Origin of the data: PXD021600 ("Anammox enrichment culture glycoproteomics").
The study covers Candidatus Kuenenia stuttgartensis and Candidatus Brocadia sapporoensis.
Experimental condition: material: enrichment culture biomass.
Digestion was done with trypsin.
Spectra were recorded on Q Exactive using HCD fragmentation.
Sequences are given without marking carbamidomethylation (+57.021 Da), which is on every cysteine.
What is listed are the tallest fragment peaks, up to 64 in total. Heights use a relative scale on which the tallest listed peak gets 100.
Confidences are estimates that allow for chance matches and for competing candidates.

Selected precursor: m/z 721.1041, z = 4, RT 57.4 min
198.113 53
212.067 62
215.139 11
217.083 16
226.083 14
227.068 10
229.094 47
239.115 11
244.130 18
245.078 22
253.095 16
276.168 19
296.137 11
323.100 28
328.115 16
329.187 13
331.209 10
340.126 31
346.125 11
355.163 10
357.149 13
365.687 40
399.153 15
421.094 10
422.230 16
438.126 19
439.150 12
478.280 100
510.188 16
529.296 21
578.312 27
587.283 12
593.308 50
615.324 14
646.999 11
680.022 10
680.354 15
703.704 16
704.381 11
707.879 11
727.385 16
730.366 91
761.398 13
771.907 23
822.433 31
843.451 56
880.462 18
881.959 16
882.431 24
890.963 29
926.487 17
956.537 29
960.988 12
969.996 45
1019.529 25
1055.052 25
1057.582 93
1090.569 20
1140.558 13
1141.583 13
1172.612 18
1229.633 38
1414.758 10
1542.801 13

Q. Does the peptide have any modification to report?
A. Yes; deamidation on N19.

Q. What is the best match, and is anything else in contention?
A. NNQDETAAVSAHTGAGKGN(+0.98)TIIHDFGVR
Estimated probability: 99%

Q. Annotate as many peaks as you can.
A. y4 478.280; y9 1057.582; y6 730.366; b2-NH3 212.067; y7 843.451; y5 593.308; b2 229.094; y19++ 969.996; y6++ 365.687; y11 1229.633; y16++ 822.433; b3-NH3 340.126; y8 956.537; y17++ 890.963; y21++ 1055.052; y20++ 1019.529; y15++ 771.907; int(DE) 245.078; y9++ 529.296; y22++ 1090.569; y10 1172.612; y6+++ 244.130; y18++ 926.487; y22+++ 727.385; y17-H2O++ 881.959; int(HD) 253.095; y21+++ 703.704; y7++ 422.230; int(N(+0.98)T) 217.083; int(DET-H2O) 328.115; y20+++ M+1 680.354; y11++ 615.324; b3 357.149; y15 1542.801; y19-H2O++ 960.988; int(DET) 346.125; y13++ 707.879; int(TI) 215.139; int(HT) 239.115; y19+++ 646.999; int(SAH) 296.137; y20+++ 680.022; y3 331.209; y13 1414.758; int(DE-H2O) 227.068

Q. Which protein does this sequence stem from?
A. Putative outer membrane protein (OMP) (KSMBR1_1628, Q1PZX1, Kuenenia stuttgartiensis), residues 327 to 354; it is shared, with other genes numbering 1.

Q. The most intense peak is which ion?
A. m/z 478.280 is identified as y4, representing the last 4 residues (FGVR), charge 1+.